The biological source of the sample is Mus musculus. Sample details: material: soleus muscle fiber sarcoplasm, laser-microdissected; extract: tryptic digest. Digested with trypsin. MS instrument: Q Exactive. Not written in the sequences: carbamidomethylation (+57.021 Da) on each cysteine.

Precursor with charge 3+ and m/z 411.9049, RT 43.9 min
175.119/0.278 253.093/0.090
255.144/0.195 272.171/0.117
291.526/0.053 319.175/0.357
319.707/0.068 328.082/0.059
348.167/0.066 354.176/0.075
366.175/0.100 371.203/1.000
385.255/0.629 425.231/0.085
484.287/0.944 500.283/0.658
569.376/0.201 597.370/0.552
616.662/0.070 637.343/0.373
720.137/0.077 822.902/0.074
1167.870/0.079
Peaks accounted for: y1 at 175.12 | y2 at 272.17 | y3 at 385.26 | y4 at 500.28 | y5 at 637.34 | y5^2+ at 319.18 | b3 at 371.20 | b4 at 484.29 | b5 at 597.37 | b7^2+ at 425.23 | y2-NH3 at 255.14 | b3-NH3 at 354.18 | a5 at 569.38 | int. HD at 253.09 | int. IHD at 366.18
Assignment: RVDLIHDLPR [strong]
Modifications: none
Elemental formula: C54H92N18O15
Error: -4.9 ppm
Share of listed intensity explained: 91%
Backbone bonds with an ion: 7 of 9
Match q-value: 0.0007
Protein match: Titin (Ttn, A2ASS6)
Residues: 19743-19752
Neutral mass: 1232.693 Da
Order taken from the database: R1-D3